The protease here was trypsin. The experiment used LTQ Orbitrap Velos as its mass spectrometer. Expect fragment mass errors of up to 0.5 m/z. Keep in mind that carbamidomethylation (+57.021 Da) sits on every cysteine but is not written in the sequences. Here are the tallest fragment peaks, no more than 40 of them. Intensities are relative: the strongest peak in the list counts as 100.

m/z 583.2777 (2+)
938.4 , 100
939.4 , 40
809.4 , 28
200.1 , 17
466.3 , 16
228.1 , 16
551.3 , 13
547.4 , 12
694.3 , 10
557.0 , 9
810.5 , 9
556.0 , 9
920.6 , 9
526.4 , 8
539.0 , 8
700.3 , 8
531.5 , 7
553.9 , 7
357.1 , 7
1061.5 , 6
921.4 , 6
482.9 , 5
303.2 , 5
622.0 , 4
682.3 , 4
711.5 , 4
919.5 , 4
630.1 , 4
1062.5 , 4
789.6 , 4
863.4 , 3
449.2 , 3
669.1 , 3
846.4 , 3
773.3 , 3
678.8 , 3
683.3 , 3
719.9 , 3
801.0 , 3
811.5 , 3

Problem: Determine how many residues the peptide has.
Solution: The peptide is 9 residues long.

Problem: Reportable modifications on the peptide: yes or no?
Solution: No reportable modification.

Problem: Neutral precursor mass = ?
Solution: In daltons, 1164.541, from (m/z − 1.00728) × 2.

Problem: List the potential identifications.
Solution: NIEDDLYQR
P(correct): 0.99
Next best: none close

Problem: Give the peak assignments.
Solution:
y7+	938.4
y7+ isotope	939.4
y6+	809.4
a2+	200.1
y3+	466.3
b2+	228.1
y5+	694.3
y6+ isotope	810.5
y8++	526.4
b6+	700.3
b3+	357.1
y2+	303.2
b6-H2O+	682.3
b7+	863.4
y3-NH3+	449.2
b7-NH3+	846.4

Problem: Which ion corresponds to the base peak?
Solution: That peak, m/z 938.4, is y7+: the last 7 residues (EDDLYQR), charge 1+.

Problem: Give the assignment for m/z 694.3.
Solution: m/z 694.3 is labelled y5+, which refers to the last 5 residues (DLYQR), charge 1+.